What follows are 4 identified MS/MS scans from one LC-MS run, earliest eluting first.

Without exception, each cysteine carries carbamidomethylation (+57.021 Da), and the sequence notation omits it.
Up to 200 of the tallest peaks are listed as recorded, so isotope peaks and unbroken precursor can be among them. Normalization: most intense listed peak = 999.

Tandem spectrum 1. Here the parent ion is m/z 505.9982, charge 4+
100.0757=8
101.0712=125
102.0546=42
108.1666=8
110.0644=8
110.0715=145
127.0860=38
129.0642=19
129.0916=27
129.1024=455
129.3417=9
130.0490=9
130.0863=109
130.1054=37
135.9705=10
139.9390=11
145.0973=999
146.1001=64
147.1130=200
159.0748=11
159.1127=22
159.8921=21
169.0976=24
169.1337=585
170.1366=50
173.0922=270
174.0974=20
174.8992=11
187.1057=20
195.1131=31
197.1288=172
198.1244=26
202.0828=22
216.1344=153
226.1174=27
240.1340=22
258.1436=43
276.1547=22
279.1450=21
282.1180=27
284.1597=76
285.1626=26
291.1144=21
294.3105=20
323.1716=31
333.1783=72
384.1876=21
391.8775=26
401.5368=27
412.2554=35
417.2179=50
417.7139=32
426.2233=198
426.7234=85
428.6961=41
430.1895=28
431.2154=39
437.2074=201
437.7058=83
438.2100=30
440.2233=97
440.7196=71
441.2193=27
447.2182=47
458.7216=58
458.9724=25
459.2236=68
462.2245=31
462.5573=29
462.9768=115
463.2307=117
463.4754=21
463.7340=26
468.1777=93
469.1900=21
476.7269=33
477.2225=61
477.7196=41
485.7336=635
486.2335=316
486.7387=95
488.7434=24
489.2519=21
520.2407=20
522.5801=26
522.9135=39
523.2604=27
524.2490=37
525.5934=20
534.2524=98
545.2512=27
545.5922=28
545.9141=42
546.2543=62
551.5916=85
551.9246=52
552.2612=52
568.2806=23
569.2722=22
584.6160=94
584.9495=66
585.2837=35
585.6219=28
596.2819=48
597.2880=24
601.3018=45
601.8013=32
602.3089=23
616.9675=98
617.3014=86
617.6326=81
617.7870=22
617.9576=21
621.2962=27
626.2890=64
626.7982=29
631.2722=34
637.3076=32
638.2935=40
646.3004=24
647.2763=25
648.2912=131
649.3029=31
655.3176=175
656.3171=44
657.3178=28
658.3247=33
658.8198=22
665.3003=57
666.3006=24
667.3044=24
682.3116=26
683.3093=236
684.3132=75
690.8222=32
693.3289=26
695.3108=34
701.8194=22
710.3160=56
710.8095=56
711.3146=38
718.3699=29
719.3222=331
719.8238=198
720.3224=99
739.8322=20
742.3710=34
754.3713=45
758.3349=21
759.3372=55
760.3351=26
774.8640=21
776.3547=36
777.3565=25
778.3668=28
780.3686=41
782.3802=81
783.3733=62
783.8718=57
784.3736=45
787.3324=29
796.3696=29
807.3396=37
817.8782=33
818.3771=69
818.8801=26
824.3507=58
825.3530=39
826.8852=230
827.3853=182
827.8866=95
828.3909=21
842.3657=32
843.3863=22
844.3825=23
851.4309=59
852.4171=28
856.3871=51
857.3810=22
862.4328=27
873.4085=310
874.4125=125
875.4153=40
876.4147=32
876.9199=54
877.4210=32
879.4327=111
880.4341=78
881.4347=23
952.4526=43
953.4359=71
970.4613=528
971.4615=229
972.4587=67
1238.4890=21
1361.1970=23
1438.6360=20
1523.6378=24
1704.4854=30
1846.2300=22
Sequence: TAPVSKGEGSHPPQNSNGEK
How sure: 0.99
PTMs: none | Calculated monoisotopic mass: 2019.9610 Da | Intensity explained: 71% | Cleavages seen: 15 of 19
Fragment ions: Q immonium at 101.0712, E immonium at 102.0546, H immonium at 110.0715, y1-H2O at 129.1024, y1-NH3 at 130.0863, a2 at 145.0973, a2 M+1 at 146.1001, y1 at 147.1130, internal AP at 169.0976, internal PV-CO at 169.1337, internal PV-CO M+1 at 170.1366, b2 at 173.0922, b2 M+1 at 174.0974, internal PP at 195.1131, internal PV at 197.1288, internal PQ-CO at 198.1244, internal NS at 202.0828, internal SK at 216.1344, internal PQ at 226.1174, y2-H2O at 258.1436, y2 at 276.1547, internal GSH at 282.1180, b6-NH3 2+ at 284.1597, internal PPQ at 323.1716, y3 at 333.1783, internal PVSK at 412.2554, y8-NH3 2+ at 428.6961, y4-NH3 at 430.1895, y8 2+ at 437.2074, y8 2+ M+1 at 437.7058, y8 2+ M+2 at 438.2100, y4 at 447.2182, y18 4+ at 462.9768, y18 4+ M+1 at 463.2307, y9-H2O 2+ at 476.7269, y9-NH3 2+ at 477.2225, y9-NH3 2+ M+1 at 477.7196, y9 2+ at 485.7336, y9 2+ M+1 at 486.2335, y9 2+ M+2 at 486.7387, y15 3+ at 522.5801, y15 3+ M+1 at 522.9135, internal PPQNS at 524.2490, b16 3+ at 525.5934, y5 at 534.2524, y16 3+ at 551.5916, y16 3+ M+1 at 551.9246, y16 3+ M+2 at 552.2612, y17 3+ at 584.6160, y17 3+ M+1 at 584.9495, y17 3+ M+2 at 585.2837, y17 3+ M+3 at 585.6219, y18 3+ at 616.9675, y18 3+ M+1 at 617.3014, y18 3+ M+2 at 617.6326, y12 2+ at 626.2890, y6-NH3 at 631.2722, internal PPQNSN at 638.2935, y6 at 648.2912, y14-H2O 2+ at 710.3160, y14-NH3 2+ at 710.8095, y14-NH3 2+ M+1 at 711.3146, y14 2+ at 719.3222, y14 2+ M+1 at 719.8238, y14 2+ M+2 at 720.3224, y15-NH3 2+ at 774.8640, y7 at 776.3547, y7 M+1 at 777.3565, y15 2+ at 783.3733, y15 2+ M+1 at 783.8718, y15 2+ M+2 at 784.3736, y16-H2O 2+ at 817.8782, y16-NH3 2+ at 818.3771, y16-NH3 2+ M+1 at 818.8801, y16 2+ at 826.8852, y16 2+ M+1 at 827.3853, y16 2+ M+2 at 827.8866, y16 2+ M+3 at 828.3909, y8-NH3 at 856.3871, y8 at 873.4085, y8 M+1 at 874.4125, y8 M+2 at 875.4153, y8 M+3 at 876.4147, y9-H2O at 952.4526, y9-NH3 at 953.4359, y9 at 970.4613, y9 M+1 at 971.4615, y9 M+2 at 972.4587

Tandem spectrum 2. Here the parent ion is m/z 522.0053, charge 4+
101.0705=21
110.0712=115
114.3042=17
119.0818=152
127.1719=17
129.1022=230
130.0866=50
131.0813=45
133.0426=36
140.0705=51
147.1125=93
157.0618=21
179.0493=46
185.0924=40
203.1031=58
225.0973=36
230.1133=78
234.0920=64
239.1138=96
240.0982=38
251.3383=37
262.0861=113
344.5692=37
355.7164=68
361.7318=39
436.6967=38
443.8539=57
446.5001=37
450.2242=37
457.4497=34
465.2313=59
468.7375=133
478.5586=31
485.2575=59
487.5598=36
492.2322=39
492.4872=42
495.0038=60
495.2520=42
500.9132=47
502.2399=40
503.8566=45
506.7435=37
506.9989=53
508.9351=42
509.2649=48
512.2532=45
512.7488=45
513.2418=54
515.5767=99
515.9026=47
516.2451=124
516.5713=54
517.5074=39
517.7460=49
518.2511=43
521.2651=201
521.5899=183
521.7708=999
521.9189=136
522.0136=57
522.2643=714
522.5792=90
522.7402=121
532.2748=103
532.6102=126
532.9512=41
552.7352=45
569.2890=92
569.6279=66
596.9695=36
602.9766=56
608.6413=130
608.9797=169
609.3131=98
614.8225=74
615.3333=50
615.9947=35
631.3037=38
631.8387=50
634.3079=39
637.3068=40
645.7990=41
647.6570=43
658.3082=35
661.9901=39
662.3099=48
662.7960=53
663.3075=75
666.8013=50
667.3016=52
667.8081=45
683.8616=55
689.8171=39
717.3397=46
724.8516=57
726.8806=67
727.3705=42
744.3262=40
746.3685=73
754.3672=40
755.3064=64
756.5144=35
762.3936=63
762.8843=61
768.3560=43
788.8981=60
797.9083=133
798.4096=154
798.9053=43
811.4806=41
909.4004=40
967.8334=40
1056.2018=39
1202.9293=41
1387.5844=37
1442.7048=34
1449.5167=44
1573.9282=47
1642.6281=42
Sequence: TCTQAASHSGMAATHQKAVK
How sure: 0.90
PTMs: only the fixed ones | Calculated monoisotopic mass: 2083.9891 Da | Intensity explained: 25% | Cleavages seen: 9 of 19
Fragment ions: Q immonium at 101.0705, H immonium at 110.0712, y1-H2O at 129.1022, y1-NH3 at 130.0866, C(cam) immonium at 133.0426, y1 at 147.1125, internal AAS at 230.1133, a2 at 234.0920, b2 at 262.0861, y6 2+ at 355.7164, p-H2O 4+ at 517.5074, p-NH3 4+ at 517.7460, y16 3+ at 532.2748, y16 3+ M+1 at 532.6102, y18 3+ at 608.6413, y18 3+ M+1 at 608.9797, y18 3+ M+2 at 609.3131, y12 2+ at 614.8225, y19 3+ at 661.9901, y14 2+ at 726.8806, y15 2+ at 762.3936, y16-H2O 2+ at 788.8981, y16 2+ at 797.9083, y16 2+ M+1 at 798.4096, y16 2+ M+2 at 798.9053, y7 at 811.4806

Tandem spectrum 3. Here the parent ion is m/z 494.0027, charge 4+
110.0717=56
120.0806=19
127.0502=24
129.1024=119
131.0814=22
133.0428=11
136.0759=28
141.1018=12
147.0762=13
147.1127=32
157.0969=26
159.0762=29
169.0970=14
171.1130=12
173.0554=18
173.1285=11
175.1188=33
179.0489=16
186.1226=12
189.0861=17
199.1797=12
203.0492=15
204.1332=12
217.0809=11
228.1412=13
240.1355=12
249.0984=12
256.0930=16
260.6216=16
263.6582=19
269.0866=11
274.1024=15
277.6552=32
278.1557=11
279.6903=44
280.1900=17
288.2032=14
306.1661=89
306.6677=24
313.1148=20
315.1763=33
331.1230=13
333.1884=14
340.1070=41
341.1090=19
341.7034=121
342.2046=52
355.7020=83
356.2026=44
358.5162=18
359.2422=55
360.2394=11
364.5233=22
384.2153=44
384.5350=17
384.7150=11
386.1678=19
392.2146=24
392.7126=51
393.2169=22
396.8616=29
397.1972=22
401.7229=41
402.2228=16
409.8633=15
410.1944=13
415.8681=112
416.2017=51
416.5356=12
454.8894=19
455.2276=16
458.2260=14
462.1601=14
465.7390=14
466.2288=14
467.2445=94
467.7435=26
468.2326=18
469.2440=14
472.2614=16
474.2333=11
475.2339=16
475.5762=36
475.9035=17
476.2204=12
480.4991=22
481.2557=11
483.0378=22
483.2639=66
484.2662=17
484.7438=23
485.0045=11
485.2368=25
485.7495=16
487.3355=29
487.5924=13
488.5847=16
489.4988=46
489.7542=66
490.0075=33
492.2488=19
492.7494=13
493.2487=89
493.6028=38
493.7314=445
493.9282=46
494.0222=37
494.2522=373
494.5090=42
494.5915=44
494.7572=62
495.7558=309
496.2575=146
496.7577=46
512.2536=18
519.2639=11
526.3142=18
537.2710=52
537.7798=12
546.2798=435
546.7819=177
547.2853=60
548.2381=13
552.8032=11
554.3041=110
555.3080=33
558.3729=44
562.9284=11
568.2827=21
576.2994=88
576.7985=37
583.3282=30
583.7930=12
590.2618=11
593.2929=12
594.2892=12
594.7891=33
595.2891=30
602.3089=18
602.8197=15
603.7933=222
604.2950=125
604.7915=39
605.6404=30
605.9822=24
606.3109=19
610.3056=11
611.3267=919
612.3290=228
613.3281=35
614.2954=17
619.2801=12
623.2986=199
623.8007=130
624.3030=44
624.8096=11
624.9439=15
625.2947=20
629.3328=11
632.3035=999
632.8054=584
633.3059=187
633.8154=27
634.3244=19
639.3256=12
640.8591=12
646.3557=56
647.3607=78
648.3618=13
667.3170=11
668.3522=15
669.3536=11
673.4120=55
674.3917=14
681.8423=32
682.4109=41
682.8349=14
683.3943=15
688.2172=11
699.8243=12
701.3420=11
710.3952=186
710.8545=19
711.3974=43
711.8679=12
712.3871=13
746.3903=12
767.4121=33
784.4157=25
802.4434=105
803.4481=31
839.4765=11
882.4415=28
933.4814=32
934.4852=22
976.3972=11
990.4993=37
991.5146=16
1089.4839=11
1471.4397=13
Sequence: SARPAAGVGDTGMEDAKAIR
How sure: 0.99
PTMs: none | Calculated monoisotopic mass: 1971.9796 Da | Intensity explained: 67% | Cleavages seen: 16 of 19
Fragment ions: internal GV-CO at 129.1024, a2 at 131.0814, internal PA-CO at 141.1018, internal GV at 157.0969, b2 at 159.0762, internal PA at 169.0970, internal GD at 173.0554, y1 at 175.1188, internal DT-CO at 189.0861, internal DT at 217.0809, internal PAA at 240.1355, internal GDT-H2O at 256.0930, internal GDT at 274.1024, b6 2+ at 277.6552, b6 2+ M+1 at 278.1557, y5 2+ at 279.6903, y5 2+ M+1 at 280.1900, y2 at 288.2032, b7 2+ at 306.1661, b7 2+ M+1 at 306.6677, b3 at 315.1763, internal GDTG at 331.1230, b8 2+ at 355.7020, b8 2+ M+1 at 356.2026, y3 at 359.2422, y10 3+ at 364.5233, b9 2+ at 384.2153, b9 2+ M+1 at 384.7150, y7 2+ at 401.7229, y7 2+ M+1 at 402.2228, y13 3+ at 454.8894, y13 3+ M+1 at 455.2276, y8 2+ at 467.2445, y8 2+ M+1 at 467.7435, b5 at 483.2639, b5 M+1 at 484.2662, y4 at 487.3355, p-H2O 4+ at 489.4988, p-H2O 4+ M+1 at 489.7542, p-H2O 4+ M+2 at 490.0075, b11 2+ at 492.2488, b11 2+ M+1 at 492.7494, y9 2+ at 495.7558, y9 2+ M+1 at 496.2575, y9 2+ M+2 at 496.7577, b6-NH3 at 537.2710, y10 2+ at 546.2798, y10 2+ M+1 at 546.7819, y10 2+ M+2 at 547.2853, b6 at 554.3041, b6 M+1 at 555.3080, y5 at 558.3729, a7 at 583.3282, y11-H2O 2+ at 594.7891, y11-H2O 2+ M+1 at 595.2891, y11 2+ at 603.7933, y11 2+ M+1 at 604.2950, y11 2+ M+2 at 604.7915, y18 3+ at 605.6404, b7 at 611.3267, b7 M+1 at 612.3290, b7 M+2 at 613.3281, y12-H2O 2+ at 623.2986, y12-H2O 2+ M+1 at 623.8007, y12-H2O 2+ M+2 at 624.3030, y12-H2O 2+ M+3 at 624.8096, y12 2+ at 632.3035, y12 2+ M+1 at 632.8054, y12 2+ M+2 at 633.3059, y13 2+ at 681.8423, y14-H2O 2+ at 701.3420, b8 at 710.3952, b8 M+1 at 711.3974, b9 at 767.4121, y7 at 802.4434, y7 M+1 at 803.4481, b10 at 882.4415, y8 at 933.4814, y8 M+1 at 934.4852, y9 at 990.4993

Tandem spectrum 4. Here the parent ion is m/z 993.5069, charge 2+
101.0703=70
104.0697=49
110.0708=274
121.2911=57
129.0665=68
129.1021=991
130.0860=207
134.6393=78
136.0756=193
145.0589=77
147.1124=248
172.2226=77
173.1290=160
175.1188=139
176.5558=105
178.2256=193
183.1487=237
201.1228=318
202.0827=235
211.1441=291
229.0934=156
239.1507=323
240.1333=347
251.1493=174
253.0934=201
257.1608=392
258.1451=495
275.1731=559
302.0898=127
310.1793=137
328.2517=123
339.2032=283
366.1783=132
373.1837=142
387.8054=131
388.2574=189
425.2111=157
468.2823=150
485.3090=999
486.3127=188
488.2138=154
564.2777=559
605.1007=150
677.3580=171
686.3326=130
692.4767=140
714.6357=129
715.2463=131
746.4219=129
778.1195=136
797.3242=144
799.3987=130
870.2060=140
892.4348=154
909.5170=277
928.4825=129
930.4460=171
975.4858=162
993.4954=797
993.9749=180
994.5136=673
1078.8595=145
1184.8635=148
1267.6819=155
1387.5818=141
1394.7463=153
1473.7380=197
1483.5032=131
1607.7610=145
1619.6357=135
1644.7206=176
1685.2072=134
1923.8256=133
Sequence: ISNNYGNNSLHSSLPIQK
How sure: 0.90
PTMs: none | Calculated monoisotopic mass: 1984.9967 Da | Intensity explained: 38% | Cleavages seen: 7 of 17
Fragment ions: Q immonium at 101.0703, H immonium at 110.0708, y1-H2O at 129.1021, y1-NH3 at 130.0860, Y immonium at 136.0756, y1 at 147.1124, a2 at 173.1290, b2 at 201.1228, y2-H2O at 257.1608, y2-NH3 at 258.1451, y2 at 275.1731, internal PIQ at 339.2032, y3 at 388.2574, y4-NH3 at 468.2823, y4 at 485.3090, y4 M+1 at 486.3127, y8 at 909.5170, y13 at 1394.7463

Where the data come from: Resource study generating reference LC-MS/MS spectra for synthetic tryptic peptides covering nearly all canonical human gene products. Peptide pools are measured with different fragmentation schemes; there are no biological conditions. The sample: run type: standard. Which fragmentation method? HCD. Origin: chemical peptide synthesis.